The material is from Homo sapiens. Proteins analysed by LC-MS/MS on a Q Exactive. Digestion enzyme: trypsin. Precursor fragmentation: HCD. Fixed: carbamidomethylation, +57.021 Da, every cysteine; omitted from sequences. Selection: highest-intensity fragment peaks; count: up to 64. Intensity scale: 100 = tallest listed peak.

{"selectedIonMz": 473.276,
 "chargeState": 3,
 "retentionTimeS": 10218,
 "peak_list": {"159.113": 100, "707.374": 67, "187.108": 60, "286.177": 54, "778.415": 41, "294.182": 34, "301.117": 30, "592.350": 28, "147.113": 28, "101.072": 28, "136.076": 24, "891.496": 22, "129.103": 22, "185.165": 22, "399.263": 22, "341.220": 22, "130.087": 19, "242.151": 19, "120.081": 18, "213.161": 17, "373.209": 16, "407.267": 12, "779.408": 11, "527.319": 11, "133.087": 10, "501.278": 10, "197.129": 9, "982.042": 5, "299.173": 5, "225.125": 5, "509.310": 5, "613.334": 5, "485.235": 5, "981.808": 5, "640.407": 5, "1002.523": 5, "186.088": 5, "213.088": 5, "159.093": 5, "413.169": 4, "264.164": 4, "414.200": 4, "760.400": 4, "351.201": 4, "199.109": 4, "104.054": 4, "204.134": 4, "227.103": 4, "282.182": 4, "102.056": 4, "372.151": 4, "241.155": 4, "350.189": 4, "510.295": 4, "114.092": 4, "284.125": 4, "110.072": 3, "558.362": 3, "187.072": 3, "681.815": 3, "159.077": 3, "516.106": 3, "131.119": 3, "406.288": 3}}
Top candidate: SVVLQLADGQIFK, 99%
Matched intensity: 81%; Bond coverage: 10 of 12; Order taken from the database: S1-V2, G9-Q10
Fragment ions: 101.07 [immonium Q], 120.08 [immonium F], 129.10 [y(1)-H2O], 130.09 [y(1)-NH3], 147.11 [y(1)], 159.08 [int AD-CO], 159.11 [a(2)], 185.17 [int VL-CO], 186.09 [int GQ], 187.07 [int AD], 187.11 [b(2)], 204.13 [y(3)++], 213.16 [int VL], 242.15 [int LQ], 286.18 [b(3)], 294.18 [y(2)], 299.17 [int GQI], 301.12 [int DGQ], 341.22 [int VLQ], 372.15 [int ADGQ], 399.26 [b(4)], 407.27 [y(3)], 414.20 [int DGQI], 501.28 [y(9)-H2O++], 509.31 [b(5)-H2O], 510.30 [b(5)-NH3], 527.32 [b(5)], 592.35 [y(5)], 640.41 [b(6)], 707.37 [y(6)], 760.40 [y(7)-H2O], 778.42 [y(7)], 891.50 [y(8)], 1002.52 [y(9)-NH3]